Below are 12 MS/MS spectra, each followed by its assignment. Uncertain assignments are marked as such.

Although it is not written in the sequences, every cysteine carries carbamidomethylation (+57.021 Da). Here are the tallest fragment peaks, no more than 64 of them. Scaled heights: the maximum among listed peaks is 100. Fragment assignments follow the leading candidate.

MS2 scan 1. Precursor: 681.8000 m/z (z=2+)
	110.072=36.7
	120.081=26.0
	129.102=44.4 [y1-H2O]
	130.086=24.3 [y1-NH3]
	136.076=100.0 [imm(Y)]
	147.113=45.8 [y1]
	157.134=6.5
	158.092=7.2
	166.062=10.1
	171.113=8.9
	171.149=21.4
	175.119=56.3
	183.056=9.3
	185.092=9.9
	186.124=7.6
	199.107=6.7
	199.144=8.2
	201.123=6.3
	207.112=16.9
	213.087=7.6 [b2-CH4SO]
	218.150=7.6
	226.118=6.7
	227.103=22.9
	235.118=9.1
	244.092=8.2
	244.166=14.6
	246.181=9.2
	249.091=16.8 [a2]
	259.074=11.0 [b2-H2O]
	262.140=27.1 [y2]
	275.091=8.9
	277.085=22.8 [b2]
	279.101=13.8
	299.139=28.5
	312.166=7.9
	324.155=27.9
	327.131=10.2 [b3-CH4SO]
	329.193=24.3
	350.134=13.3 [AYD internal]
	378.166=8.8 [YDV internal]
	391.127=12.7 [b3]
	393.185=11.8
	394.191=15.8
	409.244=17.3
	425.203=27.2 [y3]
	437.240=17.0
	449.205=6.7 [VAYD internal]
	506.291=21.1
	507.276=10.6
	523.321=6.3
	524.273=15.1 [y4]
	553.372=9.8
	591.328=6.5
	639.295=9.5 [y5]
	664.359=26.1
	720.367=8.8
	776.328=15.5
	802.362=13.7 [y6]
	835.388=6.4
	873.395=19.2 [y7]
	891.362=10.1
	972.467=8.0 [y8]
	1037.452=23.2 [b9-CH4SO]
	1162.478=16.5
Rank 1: M(ox)ENVAYDVYDK
Conf.: 99%
Molecular formula: C59H87N13O22S; Error: +3.3 ppm; Bonds covered: 9 of 10; Peptide ends: one end was not made by the enzyme; Order not fixed by the main ion series: M1-E2

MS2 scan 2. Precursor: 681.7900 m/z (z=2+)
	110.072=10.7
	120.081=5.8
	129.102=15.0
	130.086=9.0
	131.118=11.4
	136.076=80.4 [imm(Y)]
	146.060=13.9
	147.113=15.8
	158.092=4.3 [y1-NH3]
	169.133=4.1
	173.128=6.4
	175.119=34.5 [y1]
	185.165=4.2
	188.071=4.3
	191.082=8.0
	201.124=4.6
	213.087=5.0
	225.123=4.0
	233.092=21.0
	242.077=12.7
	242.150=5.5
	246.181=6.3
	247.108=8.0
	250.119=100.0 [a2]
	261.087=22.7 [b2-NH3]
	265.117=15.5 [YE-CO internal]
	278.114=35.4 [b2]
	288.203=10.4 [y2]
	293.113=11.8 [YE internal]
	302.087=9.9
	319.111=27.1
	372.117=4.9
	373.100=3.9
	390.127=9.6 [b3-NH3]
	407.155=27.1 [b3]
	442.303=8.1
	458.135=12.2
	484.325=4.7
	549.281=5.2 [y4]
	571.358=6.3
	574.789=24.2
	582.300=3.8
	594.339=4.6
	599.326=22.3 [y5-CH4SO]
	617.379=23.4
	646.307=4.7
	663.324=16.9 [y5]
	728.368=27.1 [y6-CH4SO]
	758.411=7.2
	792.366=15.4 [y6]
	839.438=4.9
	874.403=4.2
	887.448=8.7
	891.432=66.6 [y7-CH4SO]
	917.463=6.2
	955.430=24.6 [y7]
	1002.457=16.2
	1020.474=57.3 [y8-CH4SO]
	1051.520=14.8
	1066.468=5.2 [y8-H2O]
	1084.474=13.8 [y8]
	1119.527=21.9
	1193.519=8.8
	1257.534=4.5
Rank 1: NYEYENNM(ox)LR via the M+1 peak
Conf.: 90%
Molecular formula: C57H84N16O21S; Bonds covered: 7 of 9; Order not fixed by the main ion series: N1-Y2, N7-M8

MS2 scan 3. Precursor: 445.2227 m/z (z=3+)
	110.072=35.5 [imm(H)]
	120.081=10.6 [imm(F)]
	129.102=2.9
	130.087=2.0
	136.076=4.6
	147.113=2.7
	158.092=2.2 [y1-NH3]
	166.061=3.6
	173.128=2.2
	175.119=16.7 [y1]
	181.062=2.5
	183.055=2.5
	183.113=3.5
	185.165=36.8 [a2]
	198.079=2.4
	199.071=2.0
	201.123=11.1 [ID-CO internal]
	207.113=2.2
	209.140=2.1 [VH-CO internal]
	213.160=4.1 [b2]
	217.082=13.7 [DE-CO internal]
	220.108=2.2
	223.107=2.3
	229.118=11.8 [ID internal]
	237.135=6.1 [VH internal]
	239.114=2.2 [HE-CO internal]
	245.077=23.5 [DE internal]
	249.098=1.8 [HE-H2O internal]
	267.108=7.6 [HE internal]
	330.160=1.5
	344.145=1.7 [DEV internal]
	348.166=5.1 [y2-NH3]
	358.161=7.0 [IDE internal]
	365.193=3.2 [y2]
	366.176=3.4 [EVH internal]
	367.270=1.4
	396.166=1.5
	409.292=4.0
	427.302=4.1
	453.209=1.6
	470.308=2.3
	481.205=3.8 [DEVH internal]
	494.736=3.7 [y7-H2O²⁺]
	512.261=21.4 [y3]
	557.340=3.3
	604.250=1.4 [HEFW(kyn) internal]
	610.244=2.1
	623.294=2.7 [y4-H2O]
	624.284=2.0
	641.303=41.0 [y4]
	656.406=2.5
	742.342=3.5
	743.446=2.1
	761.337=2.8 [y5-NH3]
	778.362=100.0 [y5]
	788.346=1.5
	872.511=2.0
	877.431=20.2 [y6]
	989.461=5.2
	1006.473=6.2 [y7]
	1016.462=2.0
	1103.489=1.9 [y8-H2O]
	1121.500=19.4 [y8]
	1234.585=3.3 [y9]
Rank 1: VIDEVHEFW(kyn)R
Conf.: 90%
Molecular formula: C61H88N16O18; Error: +0.0 ppm; Bonds covered: 9 of 9; Order not fixed by the main ion series: none

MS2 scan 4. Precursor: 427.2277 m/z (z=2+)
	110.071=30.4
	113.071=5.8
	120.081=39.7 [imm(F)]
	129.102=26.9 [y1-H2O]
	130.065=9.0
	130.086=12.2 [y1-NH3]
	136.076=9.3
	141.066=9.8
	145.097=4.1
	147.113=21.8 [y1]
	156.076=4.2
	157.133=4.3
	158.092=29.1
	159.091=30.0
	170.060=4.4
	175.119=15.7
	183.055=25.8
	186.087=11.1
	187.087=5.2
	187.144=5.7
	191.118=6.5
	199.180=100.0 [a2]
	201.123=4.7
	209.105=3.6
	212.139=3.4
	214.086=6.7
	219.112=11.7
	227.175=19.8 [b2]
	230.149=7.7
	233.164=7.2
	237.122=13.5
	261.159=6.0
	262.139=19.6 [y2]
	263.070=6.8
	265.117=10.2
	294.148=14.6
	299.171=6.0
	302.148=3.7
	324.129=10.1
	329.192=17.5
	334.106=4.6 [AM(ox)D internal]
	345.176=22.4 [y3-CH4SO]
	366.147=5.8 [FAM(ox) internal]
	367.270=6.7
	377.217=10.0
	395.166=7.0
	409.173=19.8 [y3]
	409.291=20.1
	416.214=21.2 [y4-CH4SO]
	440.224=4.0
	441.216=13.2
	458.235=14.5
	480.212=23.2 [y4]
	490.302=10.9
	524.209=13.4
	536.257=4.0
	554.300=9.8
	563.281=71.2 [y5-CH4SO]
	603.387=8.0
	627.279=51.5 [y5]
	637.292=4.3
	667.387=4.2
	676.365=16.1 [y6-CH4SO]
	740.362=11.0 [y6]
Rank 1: LLFAM(ox)DK
Conf.: 95%
Molecular formula: C39H64N8O11S; Error: -0.8 ppm; Bonds covered: 6 of 6; Order not fixed by the main ion series: none

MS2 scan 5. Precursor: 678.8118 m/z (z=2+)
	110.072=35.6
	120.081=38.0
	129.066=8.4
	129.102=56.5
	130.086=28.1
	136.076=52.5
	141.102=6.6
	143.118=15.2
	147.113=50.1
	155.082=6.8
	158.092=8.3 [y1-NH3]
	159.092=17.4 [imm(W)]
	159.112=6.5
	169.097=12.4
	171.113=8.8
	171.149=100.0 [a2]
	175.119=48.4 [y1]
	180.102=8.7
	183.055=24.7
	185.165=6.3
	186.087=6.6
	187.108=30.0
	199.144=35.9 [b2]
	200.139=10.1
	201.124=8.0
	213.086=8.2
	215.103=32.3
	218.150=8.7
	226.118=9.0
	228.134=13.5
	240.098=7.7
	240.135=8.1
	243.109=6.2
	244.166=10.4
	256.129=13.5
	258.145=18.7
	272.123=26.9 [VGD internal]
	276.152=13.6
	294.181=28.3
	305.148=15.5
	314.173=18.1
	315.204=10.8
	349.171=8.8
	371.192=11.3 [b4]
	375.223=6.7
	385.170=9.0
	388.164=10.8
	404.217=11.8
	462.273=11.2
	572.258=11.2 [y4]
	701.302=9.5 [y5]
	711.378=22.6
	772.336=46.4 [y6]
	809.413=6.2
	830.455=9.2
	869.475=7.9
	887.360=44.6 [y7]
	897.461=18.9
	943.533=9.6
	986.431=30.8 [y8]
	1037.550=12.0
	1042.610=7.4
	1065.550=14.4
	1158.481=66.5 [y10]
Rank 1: VVGDVDAED(-h2o)NWR
Conf.: 85%
Alternatives: something else, 15%
Molecular formula: C58H85N17O21; Error: -1.1 ppm; Bonds covered: 7 of 11; Order not fixed by the main ion series: G3-D4, D9-W11

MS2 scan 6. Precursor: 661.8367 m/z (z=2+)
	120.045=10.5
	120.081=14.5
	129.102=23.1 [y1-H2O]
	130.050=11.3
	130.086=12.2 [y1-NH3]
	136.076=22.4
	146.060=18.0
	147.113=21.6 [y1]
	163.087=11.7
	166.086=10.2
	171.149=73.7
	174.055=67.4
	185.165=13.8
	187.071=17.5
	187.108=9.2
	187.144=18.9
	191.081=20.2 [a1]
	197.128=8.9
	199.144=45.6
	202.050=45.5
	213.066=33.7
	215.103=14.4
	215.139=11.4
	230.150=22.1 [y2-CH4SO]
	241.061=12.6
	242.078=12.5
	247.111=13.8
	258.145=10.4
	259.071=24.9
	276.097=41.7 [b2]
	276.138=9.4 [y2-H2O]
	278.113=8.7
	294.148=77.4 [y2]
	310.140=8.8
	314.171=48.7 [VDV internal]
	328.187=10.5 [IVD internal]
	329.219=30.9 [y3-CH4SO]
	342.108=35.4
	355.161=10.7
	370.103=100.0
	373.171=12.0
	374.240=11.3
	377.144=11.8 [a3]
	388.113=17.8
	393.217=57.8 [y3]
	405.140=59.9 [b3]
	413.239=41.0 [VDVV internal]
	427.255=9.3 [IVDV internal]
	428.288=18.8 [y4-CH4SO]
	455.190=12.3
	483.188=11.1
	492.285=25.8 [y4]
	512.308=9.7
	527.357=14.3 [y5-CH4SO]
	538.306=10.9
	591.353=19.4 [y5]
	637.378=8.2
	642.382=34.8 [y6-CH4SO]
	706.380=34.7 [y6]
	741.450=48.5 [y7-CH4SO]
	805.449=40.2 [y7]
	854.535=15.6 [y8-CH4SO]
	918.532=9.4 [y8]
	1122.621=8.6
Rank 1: W(diox)GEIVDVVVM(ox)K
Conf.: 90%
Molecular formula: C59H95N13O19S; Error: +0.0 ppm; Bonds covered: 9 of 10; Order not fixed by the main ion series: W1-G2

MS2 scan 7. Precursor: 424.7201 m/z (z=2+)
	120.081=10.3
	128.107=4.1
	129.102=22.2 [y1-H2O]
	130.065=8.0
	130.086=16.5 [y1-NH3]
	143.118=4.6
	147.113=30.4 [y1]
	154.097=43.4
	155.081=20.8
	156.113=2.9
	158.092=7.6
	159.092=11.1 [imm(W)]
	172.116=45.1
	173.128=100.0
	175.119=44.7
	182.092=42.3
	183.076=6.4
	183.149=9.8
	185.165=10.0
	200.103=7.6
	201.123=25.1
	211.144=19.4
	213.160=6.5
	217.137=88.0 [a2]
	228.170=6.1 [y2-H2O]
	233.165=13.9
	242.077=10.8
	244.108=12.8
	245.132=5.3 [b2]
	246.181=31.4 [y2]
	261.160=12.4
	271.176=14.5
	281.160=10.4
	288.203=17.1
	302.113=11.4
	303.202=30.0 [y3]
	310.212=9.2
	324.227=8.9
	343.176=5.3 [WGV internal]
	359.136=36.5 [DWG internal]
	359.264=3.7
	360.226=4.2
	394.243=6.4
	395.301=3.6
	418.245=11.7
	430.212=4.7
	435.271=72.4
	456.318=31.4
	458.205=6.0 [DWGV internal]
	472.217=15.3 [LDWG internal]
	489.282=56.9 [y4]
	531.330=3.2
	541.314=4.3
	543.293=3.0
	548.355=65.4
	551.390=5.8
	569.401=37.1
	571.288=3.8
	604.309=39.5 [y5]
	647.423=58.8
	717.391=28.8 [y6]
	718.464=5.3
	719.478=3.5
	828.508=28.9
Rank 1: MLDWGVK
Conf.: 99%
Molecular formula: C39H61N9O10S; Error: -0.7 ppm; Bonds covered: 6 of 6; Order not fixed by the main ion series: none

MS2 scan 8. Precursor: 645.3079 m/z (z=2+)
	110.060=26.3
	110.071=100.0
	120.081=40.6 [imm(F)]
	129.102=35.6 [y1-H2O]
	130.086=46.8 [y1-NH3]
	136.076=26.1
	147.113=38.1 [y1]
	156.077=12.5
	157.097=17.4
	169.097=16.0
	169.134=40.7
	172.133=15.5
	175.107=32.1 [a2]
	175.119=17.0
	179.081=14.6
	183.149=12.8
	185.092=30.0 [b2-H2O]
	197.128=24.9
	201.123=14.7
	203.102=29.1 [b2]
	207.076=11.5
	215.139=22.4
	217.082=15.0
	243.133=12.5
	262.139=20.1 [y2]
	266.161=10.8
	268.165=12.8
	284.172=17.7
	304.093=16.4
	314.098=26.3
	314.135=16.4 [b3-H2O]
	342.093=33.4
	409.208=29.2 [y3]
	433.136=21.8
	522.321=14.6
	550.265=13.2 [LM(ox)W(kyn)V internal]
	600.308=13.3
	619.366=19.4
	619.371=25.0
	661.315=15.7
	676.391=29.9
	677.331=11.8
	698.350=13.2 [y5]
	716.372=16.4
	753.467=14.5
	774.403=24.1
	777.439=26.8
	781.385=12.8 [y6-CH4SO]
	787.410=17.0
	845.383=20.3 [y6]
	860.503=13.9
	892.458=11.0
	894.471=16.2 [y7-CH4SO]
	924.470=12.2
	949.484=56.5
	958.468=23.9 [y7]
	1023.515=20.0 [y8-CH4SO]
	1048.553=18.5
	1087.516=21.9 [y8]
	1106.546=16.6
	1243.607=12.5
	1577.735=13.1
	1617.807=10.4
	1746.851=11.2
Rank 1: TTELM(ox)W(kyn)VFDK
Conf.: 90%
Molecular formula: C58H88N12O19S; Error: +0.2 ppm; Bonds covered: 7 of 9; Order not fixed by the main ion series: W6-V7

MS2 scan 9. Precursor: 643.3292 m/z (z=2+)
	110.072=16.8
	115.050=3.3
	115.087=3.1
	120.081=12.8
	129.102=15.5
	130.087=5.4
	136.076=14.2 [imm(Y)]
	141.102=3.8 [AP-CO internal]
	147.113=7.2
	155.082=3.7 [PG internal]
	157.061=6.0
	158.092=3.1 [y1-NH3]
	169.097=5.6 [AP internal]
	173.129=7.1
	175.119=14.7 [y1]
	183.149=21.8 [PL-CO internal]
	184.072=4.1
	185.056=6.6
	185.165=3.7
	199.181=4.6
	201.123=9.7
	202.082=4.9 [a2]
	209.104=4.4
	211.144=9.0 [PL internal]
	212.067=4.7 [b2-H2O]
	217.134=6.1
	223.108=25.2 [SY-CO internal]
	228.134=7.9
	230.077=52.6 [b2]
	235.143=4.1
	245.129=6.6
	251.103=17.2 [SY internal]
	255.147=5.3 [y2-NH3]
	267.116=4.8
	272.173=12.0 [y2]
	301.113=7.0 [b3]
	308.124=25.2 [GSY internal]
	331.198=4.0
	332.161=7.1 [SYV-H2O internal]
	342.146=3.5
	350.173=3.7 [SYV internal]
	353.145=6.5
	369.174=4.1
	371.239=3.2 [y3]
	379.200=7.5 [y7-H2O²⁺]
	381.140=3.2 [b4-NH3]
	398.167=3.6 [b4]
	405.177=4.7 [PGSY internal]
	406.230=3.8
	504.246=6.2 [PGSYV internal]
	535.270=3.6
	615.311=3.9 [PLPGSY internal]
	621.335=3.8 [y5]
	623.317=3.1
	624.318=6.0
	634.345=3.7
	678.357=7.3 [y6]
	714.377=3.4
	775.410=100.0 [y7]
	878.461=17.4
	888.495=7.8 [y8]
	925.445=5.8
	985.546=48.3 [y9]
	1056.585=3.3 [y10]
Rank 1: NN(deam)APLPGSYVPR
Conf.: 80%
Alternatives: N(deam)NAPLPGSYVPR, 15%
Too few site-determining ions to place the modification firmly.

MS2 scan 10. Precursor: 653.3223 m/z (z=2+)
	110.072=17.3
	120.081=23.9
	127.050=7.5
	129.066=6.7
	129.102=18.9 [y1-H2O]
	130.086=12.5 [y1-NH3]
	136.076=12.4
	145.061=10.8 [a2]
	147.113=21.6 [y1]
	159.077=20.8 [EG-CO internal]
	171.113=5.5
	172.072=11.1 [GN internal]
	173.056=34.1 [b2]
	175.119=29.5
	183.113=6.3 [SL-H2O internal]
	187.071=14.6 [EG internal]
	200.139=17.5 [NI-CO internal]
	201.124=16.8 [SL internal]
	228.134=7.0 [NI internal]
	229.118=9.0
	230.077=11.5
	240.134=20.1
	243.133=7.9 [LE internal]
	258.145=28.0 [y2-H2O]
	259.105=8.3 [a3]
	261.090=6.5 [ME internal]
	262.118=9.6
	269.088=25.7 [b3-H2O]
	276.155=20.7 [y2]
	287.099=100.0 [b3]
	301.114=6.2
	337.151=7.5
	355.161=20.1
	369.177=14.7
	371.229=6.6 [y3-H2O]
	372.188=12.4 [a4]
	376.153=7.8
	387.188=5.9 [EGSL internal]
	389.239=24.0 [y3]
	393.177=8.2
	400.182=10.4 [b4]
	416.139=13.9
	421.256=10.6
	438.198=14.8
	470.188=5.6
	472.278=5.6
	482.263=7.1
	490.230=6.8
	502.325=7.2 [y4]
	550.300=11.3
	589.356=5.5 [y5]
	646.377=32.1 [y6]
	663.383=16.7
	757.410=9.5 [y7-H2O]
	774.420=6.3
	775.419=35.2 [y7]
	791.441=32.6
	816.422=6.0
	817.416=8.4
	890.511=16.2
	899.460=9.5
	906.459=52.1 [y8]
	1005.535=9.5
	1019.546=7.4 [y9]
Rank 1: N(deam)GNIMEGSLLEK
Conf.: 90%
Alternatives: NGN(deam)IMEGSLLEK, 5%
Too few site-determining ions to place the modification firmly.
Molecular formula: C54H92N14O21S; Error: +1.4 ppm; Bonds covered: 10 of 11; Order not fixed by the main ion series: N1-G2

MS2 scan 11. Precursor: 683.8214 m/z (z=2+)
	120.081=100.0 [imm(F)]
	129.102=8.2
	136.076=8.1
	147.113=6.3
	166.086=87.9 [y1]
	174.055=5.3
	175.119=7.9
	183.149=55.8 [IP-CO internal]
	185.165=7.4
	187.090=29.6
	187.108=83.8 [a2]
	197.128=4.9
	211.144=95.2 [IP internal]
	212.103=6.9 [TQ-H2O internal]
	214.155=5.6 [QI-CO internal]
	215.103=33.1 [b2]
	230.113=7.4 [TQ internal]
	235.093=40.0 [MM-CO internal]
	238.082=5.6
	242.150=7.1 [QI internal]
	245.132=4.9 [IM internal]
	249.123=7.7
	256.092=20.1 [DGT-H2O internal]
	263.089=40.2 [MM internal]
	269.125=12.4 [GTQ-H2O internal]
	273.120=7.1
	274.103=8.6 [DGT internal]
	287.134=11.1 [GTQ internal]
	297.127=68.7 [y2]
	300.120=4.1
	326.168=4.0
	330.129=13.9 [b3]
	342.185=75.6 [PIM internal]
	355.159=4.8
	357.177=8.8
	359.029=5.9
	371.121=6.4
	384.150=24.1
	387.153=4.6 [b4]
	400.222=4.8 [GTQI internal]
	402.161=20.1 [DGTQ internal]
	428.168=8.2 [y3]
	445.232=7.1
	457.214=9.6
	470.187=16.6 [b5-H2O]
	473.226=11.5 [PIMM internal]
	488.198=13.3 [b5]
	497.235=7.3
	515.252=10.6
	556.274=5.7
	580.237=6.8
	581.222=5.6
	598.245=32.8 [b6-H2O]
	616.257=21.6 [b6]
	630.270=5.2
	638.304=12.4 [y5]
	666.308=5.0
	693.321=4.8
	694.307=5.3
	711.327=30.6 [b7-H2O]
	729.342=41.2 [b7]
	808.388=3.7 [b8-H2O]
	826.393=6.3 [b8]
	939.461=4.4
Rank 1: DVDGTQIPIMMF
Conf.: 99%
Molecular formula: C60H95N13O19S2; Error: -1.9 ppm; Bonds covered: 10 of 11; Peptide ends: one end was not made by the enzyme; Order not fixed by the main ion series: D1-V2

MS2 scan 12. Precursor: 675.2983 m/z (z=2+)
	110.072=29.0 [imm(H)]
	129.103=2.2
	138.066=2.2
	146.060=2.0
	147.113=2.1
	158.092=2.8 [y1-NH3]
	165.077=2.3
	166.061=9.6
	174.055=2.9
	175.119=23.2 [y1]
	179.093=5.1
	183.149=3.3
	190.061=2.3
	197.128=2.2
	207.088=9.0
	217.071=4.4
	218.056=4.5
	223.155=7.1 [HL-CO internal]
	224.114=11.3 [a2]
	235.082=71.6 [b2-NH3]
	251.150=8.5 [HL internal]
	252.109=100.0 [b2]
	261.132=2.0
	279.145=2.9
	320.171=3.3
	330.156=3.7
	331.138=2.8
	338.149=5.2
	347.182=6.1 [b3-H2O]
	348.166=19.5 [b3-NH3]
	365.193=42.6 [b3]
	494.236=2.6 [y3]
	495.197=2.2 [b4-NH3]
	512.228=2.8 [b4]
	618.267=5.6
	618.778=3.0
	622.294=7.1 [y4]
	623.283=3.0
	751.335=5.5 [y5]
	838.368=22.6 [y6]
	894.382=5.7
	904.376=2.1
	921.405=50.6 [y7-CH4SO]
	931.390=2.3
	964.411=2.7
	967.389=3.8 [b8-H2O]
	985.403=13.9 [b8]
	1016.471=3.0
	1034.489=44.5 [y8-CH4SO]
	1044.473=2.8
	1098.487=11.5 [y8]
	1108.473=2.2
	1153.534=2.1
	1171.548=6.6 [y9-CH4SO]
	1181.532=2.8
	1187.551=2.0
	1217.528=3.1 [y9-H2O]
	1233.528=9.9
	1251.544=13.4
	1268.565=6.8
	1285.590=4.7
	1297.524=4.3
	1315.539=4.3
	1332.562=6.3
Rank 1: NHLM(ox)SEQEW(kyn)R
Conf.: 65%
Alternatives: something else, 35%

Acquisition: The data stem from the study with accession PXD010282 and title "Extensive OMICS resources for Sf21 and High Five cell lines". Species in the dataset: Spodoptera frugiperda and Trichoplusia ni. Proteins were cut into peptides with trypsin. Charge deconvolution was applied to those fragments whose charge was readable.